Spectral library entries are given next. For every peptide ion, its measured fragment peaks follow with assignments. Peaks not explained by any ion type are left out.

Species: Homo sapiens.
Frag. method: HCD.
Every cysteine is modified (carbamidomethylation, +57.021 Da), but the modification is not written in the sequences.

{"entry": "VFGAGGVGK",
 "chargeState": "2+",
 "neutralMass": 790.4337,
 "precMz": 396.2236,
 "mz_array": [120.081, 129.103, 147.113, 177.102, 186.124, 204.135, 205.098, 219.149, 243.109, 247.144, 271.139, 276.135, 303.203, 304.166, 346.690, 360.224, 417.247, 488.283, 545.305, 692.373],
 "intensity_array": [53, 4, 2, 1, 4, 18, 3, 62, 6, 12, 1, 1, 5, 4, 5, 4, 13, 9, 100, 38],
 "assignment": ["F immonium", "y1-H2O", "y1", "int FG-CO", "y2-H2O", "y2", "int FG", "a2", "int GAGG", "b2", "int GGVG", "int FGA", "y3", "b3", "y8++", "y4", "y5", "y6", "y7", "y8"]}
Est. probability: 99%

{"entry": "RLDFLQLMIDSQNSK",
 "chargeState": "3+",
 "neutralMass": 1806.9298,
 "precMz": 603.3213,
 "mz_array": [120.082, 129.103, 147.113, 201.124, 202.084, 216.098, 217.138, 229.120, 234.146, 242.151, 245.133, 270.194, 330.143, 331.163, 348.190, 368.196, 385.222, 387.221, 458.236, 459.227, 476.249, 504.297, 532.291, 545.274, 546.258, 563.282, 617.384, 645.375, 660.299, 678.309, 756.405, 773.435, 791.393, 858.527, 869.497, 886.520, 904.421, 922.438, 989.561, 1000.532, 1017.560, 1035.522],
 "intensity_array": [9, 5, 4, 4, 4, 7, 18, 7, 8, 6, 5, 4, 4, 8, 22, 2, 35, 2, 4, 6, 4, 2, 73, 5, 6, 54, 10, 48, 5, 57, 5, 100, 47, 23, 2, 47, 2, 20, 6, 2, 18, 6],
 "assignment": ["F immonium", "y1-H2O", "y1", "int LD-CO", "int NS", "int SQ", "int LM-CO", "int LD", "y2", "int LQ", "int LM", "b2", "int SQN", "y3-NH3", "y3", "b3-NH3", "b3", "b6++", "y4-H2O", "y4-NH3", "y4", "a4", "b4", "y5-H2O", "y5-NH3", "y5", "a5", "b5", "y6-H2O", "y6", "b6-NH3", "b6", "y7", "a7", "b7-NH3", "b7", "y8-H2O", "y8", "a8", "b8-NH3", "b8", "y9"]}
Est. probability: 99%